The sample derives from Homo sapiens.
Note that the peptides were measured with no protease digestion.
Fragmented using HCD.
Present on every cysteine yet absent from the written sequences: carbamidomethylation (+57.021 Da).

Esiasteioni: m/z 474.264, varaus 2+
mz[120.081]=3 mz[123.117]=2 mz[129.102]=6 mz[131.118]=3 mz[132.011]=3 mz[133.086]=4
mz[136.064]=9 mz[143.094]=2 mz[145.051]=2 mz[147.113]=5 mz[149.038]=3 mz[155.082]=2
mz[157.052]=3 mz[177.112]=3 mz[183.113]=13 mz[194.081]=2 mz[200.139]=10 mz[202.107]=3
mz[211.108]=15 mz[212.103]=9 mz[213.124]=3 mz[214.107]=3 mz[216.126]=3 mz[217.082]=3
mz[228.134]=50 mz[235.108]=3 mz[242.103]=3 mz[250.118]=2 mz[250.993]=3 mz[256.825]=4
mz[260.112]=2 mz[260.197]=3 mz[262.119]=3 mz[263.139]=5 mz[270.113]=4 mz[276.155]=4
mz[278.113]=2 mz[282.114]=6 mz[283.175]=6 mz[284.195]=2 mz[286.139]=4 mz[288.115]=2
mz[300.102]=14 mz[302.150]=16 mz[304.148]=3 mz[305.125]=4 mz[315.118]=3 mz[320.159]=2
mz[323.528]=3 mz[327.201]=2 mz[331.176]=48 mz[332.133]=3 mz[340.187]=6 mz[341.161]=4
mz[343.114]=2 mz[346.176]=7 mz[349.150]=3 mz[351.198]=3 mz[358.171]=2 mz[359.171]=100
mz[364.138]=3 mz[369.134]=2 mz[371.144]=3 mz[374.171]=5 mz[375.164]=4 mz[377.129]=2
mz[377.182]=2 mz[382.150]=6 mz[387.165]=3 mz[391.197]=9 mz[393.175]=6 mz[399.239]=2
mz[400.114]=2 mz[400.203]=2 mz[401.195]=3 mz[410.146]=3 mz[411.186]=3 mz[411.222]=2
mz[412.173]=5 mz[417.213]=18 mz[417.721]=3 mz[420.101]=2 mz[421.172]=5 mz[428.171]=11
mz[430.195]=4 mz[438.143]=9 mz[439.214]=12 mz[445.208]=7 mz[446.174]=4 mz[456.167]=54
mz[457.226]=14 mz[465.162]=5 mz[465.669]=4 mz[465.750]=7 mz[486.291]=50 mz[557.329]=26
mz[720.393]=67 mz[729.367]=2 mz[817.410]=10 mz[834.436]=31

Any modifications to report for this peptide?
No reportable modification.

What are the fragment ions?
{"y1 +K": 147.113, "y2 +E": 276.155, "y4 +PL": 486.291, "y5 +A": 557.329, "y6 +Y": 720.393, "y7 +N": 834.436, "y7++": 417.721, "b2 +LN": 228.134, "b3 +Y": 391.197, "y1-H2O": 129.102, "y7-NH3": 817.410, "b2-NH3": 211.108, "b3-NH3": 374.171, "b4-NH3": 445.208, "a2": 200.139, "precursor-NH3++": 465.750, "internal PLE": 340.187, "internal NYA": 349.150, "internal APLE": 411.222}

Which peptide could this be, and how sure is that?
LNYAPLEK
Confidence: 0.99
Competing matches: -

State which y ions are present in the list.
y1, y2, y4, y5, y6 and y7.

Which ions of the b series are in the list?
b2 and b3.

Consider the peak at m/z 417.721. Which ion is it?
m/z 417.721 is identified as y7++, representing the last 7 residues (NYAPLEK), charge 2+.